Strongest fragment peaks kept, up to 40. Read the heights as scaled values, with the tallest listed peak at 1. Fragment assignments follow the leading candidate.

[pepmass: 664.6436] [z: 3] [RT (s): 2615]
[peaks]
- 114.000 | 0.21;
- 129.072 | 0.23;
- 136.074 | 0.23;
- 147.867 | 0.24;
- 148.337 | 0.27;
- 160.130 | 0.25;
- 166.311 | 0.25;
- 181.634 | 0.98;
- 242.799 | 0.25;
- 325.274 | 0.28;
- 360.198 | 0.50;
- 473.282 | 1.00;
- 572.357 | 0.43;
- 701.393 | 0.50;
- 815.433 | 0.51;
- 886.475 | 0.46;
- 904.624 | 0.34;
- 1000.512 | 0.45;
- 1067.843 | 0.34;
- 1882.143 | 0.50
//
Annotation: 360.198 (y3+), 473.282 (y4+), 572.357 (y5+), 701.393 (y6+), 815.433 (y7+), 886.475 (y8+), 1000.512 (y9+)
Call: QTGSGTQSNMNANEVIANR (prob. 0.90)
Molecular formula: C77H130N28O32S; Matched intensity: 47%; Bond coverage: 7 of 18; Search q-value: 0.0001; Measured neutral mass: 1990.909 Da; Residues the ladder does not order: Q1-M10, A17-R19

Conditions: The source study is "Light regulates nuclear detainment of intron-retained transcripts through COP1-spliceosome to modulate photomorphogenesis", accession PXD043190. The specimen is from Arabidopsis thaliana. The sample: genotype: DCS1 overexpression (YFP tag); treatment: immunoprecipitation bait DCS1 (YFP tag). Protein cleavage by trypsin. Measured on Orbitrap Fusion (HCD).